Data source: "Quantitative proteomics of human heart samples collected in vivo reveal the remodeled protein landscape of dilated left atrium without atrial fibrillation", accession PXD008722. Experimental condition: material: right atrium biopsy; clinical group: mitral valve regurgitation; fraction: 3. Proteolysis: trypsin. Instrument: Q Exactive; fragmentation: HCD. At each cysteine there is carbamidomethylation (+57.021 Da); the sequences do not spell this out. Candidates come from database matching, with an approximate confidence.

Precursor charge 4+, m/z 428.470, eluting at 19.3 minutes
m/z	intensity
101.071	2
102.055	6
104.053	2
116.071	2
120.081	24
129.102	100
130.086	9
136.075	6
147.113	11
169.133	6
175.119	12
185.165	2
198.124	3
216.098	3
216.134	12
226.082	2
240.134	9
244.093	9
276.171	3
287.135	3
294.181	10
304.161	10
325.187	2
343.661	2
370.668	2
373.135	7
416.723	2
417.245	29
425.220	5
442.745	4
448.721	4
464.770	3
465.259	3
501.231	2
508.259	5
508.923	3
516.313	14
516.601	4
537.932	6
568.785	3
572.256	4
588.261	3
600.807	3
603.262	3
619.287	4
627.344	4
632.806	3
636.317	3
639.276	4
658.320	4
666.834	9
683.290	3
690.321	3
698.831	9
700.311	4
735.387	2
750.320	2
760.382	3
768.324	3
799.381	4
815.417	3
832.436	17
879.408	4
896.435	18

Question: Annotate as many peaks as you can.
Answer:
101.071 immonium Q
102.055 immonium E
104.053 immonium M
120.081 immonium F
129.102 y1-18
130.086 y1-17
147.113 y1
276.171 y2-18
294.181 y2
325.187 int(PVQ)
373.135 int(NEE)
416.723 y7-64(2+)
425.220 y3
448.721 y7(2+)
501.231 int(KNEE)
508.259 y4-64
508.923 y12(3+)
537.932 y13(3+)
572.256 y4
603.262 int(PVQM[Oxidation]M)
632.806 y10-18(2+)
636.317 y5-64
666.834 y11-64(2+)
683.290 y5-17
690.321 y11-17(2+)
698.831 y11(2+)
700.311 y5
735.387 y6-64
799.381 y6
815.417 b7
832.436 y7-64
879.408 y7-17
896.435 y7

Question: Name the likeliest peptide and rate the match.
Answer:
1. VSKNEEKPVQM[Oxidation]MFK (prob. 0.90)
2. VSKNEEKPVQMM[Oxidation]FK (prob. 0.10)
Positional isomers that this scan does not fully resolve.

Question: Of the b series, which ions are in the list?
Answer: b7.

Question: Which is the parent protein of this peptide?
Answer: Serpin B6 (SERPINB6, P35237), residues 189 to 202.

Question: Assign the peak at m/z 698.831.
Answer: m/z 698.831, ion y11(2+), the last 11 residues (NEEKPVQMMFK), charge 2+.